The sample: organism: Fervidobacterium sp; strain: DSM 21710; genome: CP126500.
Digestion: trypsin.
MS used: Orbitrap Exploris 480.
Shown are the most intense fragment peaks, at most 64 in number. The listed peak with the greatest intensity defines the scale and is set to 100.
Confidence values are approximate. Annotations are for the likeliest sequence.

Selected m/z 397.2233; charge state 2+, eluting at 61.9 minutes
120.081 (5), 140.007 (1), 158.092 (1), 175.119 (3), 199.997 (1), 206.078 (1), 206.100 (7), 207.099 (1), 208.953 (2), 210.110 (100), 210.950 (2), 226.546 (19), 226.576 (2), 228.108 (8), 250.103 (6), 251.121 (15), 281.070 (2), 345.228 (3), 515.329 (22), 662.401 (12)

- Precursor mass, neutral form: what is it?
  The m/z less the proton mass (1.00728), all multiplied by 2, is 792.432 Da.

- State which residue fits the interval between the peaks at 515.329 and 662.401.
  Gap: 147.072 | Match: phenylalanine (F) | Residue mass: 147.068

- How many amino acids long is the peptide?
  It has 7 residues.

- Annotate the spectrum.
    175.119 y1
  345.228 y3
  515.329 y5
  662.401 y6
  158.092 y1-NH3
  251.121 a2
  120.081 imm F

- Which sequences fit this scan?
  MFGIGIR
Posterior probability: 0.90
Lower-ranked matches: MFLGLGR (0.05)
The evidence is split between these peptides.